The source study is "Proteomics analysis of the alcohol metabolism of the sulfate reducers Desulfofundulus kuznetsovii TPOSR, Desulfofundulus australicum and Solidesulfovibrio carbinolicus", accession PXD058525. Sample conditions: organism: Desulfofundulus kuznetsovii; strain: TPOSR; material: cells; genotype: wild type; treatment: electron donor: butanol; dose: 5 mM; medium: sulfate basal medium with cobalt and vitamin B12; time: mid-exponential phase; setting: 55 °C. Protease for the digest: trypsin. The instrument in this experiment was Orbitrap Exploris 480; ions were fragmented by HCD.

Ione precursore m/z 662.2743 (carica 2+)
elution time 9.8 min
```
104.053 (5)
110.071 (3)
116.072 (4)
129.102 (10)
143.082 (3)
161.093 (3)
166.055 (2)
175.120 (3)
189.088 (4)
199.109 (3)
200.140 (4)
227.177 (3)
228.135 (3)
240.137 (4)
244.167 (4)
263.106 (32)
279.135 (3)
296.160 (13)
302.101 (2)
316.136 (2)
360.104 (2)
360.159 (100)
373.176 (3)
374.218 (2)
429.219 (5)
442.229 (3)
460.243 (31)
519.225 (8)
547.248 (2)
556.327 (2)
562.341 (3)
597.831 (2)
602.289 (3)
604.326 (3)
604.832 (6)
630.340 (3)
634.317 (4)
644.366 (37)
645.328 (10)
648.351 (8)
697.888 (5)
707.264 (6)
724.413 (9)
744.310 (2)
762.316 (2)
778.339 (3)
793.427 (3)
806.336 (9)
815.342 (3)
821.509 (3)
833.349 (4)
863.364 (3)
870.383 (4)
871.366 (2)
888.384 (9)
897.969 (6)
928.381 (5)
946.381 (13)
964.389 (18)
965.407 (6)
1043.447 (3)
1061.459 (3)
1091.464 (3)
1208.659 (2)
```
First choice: EKDTGMGGGMPPM[Oxidation]
Chance of being right: 90%
Monoisotopic mass: 1322.5305 Da
Bond coverage: 5 of 12
Precursor neutral mass: 1322.534 Da
Annotation: 166.055 = y(1)+, 263.106 = y(2)+, 360.159 = y(3)+, 373.176 = b(3)+, 833.349 = b(9)+, 964.389 = b(10)+, 1061.459 = b(11)+, 199.109 = y(2)-CH4SO+, 296.160 = y(3)-CH4SO+, 240.137 = b(2)-H2O+, 815.342 = b(9)-H2O+, 946.381 = b(10)-H2O+, 1043.447 = b(11)-H2O+, 104.053 = imm(M)